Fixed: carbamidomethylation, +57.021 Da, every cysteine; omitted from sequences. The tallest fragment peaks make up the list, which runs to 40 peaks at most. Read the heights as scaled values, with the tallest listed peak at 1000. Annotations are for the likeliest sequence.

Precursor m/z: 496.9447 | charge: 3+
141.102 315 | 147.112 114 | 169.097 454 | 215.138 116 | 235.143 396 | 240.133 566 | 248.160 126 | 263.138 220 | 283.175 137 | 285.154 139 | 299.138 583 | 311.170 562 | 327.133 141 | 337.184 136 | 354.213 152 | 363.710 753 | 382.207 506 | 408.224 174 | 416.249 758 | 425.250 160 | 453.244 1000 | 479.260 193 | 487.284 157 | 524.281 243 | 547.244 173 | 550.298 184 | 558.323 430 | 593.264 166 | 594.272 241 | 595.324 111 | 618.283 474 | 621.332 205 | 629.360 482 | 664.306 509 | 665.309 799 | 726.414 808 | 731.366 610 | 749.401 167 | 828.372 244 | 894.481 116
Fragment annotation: 141.102: int AP-CO; 147.112: y1; 169.097: int AP; 235.143: y5-H2O^2; 240.133: b3; 248.160: y2; 283.175: a4; 285.154: int AAAA; 311.170: b4; 337.184: int APAP; 354.213: a5; 363.710: y8^2; 382.207: b5; 408.224: int PAPAA; 416.249: y4; 425.250: a6; 453.244: b6; 479.260: int PAPAAA; 487.284: y5; 524.281: b7; 558.323: y6; 595.324: b8; 629.360: y7; 726.414: y8
Ranking:
  AAPAAAAAPAPAAAPATK: 0.98
Modifications: none
Precursor error: +1.8 ppm
Explained intensity: 64%
Bonds covered: 13 of 17
Protein match: Dihydrolipoamide acetyltransferase component of pyruvate dehydrogenase complex (pdhC, Q6MPR6)
Location: 204-221
Order taken from the database: A1-P3, P9-A10, P15-A16

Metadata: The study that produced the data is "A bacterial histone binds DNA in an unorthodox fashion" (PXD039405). Sample details: organism: Bdellovibrio bacteriovorus; material: cells; extract: whole cell extract; method: Q Exactive, HCD, 120 min gradient. Digestion was done with trypsin. Fragmentation type: HCD.